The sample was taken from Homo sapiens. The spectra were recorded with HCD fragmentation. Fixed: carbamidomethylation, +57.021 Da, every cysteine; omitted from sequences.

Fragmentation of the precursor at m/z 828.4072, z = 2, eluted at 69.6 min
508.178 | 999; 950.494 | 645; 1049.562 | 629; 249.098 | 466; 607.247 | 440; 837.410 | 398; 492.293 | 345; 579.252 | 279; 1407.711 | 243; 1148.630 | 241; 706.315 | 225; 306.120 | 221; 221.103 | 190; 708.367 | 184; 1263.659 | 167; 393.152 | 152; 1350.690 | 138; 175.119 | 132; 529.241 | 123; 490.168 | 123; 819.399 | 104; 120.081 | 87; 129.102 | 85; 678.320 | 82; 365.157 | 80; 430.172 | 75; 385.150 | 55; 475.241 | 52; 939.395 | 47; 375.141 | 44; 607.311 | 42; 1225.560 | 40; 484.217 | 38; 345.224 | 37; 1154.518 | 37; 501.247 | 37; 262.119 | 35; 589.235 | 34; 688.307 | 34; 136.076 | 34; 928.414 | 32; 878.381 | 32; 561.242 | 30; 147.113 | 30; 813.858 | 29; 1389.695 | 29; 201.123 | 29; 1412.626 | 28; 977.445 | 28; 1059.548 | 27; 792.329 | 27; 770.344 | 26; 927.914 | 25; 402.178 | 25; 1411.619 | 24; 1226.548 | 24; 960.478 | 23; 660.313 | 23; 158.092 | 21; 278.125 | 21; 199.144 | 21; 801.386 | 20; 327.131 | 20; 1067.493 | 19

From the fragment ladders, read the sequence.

Precursor m/z 828.4072 at 2+ works out to 1654.800 Da neutral mass.

y series, C-terminal residue first, counted from water plus a proton (19.018):
y1 175.119: +156.101 = R
y3 345.224: +170.105 = perhaps A + V, or G + L/I (order unknown)
y4 492.293: +147.069 = F
y6 708.367: +216.074 = perhaps D + T, or E + S (order unknown)
y7 837.410: +129.043 = E
y8 950.494: +113.084 = L/I
y9 1049.562: +99.068 = V
y10 1148.630: +99.068 = V
y11 1263.659: +115.029 = D
y12 1350.690: +87.031 = S
y13 1407.711: +57.021 = G
Step from the final y ion to the whole peptide (MH+): 248.10 = perhaps F + T, or M(+15.99) + T (order unknown)

b series (read from the N-terminus; start 1.007, a proton):
b2 249.098: +248.091 = perhaps M(+15.99) + T (order unknown)
b3 306.120: +57.022 = G
b4 393.152: +87.032 = S
b5 508.178: +115.026 = D
b6 607.247: +99.069 = V
b7 706.315: +99.068 = V
b8 819.399: +113.084 = L/I

Combined: [gap 248.091]GSDVVLE[gap 216.074]F[gap 170.105]R. These steps give only the mass of each gap. Read L as L or I.

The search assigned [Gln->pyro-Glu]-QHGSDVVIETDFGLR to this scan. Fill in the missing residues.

248.091 = [Gln->pyro-Glu]-QH (calculated 248.091)
216.074 = TD (calculated 216.075)
170.105 = GL (calculated 170.106)
Calculated mass 1654.795 Da; observed 1654.800 Da.

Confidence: 99%
Ion assignments:
m/z 120.081: imm F
m/z 158.092: y1-NH3
m/z 175.119: y1
m/z 199.144: internal VV
m/z 221.103: a2
m/z 249.098: b2
m/z 278.125: a3
m/z 306.120: b3
m/z 345.224: y3
m/z 365.157: a4
m/z 375.141: b4-H2O
m/z 393.152: b4
m/z 490.168: b5-H2O
m/z 492.293: y4
m/z 508.178: b5
m/z 579.252: a6
m/z 589.235: b6-H2O
m/z 607.247: b6
m/z 678.320: a7
m/z 688.307: b7-H2O
m/z 706.315: b7
m/z 708.367: y6
m/z 801.386: b8-H2O
m/z 819.399: b8
m/z 837.410: y7
m/z 950.494: y8
m/z 1049.562: y9
m/z 1148.630: y10
m/z 1263.659: y11
m/z 1350.690: y12
m/z 1389.695: y13-H2O
m/z 1407.711: y13